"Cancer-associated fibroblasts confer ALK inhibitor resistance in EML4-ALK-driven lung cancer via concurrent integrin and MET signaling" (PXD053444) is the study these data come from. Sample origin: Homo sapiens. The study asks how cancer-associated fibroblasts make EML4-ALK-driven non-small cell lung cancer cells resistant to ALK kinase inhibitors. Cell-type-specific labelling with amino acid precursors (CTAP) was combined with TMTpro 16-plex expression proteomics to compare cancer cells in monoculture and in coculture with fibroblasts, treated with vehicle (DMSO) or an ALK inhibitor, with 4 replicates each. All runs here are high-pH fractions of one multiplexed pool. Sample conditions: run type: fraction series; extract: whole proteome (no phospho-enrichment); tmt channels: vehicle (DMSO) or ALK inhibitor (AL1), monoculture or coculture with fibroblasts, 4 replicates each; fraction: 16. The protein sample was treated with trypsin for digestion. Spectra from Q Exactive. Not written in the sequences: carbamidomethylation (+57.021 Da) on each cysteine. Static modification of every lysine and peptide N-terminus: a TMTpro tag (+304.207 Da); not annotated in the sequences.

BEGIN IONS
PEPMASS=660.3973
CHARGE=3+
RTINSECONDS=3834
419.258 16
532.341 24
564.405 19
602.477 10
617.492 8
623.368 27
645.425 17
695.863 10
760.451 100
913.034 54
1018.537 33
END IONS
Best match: NLLDEELQRLK [0.99]
Molecular formula: C75[13C]14H153N19[15N]4O26
Calculated mass: 1978.1708 Da
Precursor error: -0.4 ppm
Share of listed intensity explained: 66%
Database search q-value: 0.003
From protein: Plectin (PLEC, Q15149)
Protein positions: 2340-2350
Order not shown by the fragments: L7-R9, L10-K11
Ions assigned:
mz,ion
760.451,b4
1018.537,b6
532.341,b2
564.405,y2
645.425,b3
419.258,b1